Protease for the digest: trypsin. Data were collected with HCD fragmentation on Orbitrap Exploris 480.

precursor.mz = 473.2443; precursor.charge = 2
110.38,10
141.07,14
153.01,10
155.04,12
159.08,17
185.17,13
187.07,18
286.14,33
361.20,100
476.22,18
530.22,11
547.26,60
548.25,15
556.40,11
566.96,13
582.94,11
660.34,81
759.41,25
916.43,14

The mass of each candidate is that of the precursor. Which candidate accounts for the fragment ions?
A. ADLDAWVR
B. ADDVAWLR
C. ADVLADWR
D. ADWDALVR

Option: C; peptide: ADVLADWR.

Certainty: almost certain
Labelled peaks: 159.08 is a2, 187.07 is b2, 286.14 is b3, 361.20 is y2, 476.22 is y3, 547.26 is y4, 660.34 is y5, 759.41 is y6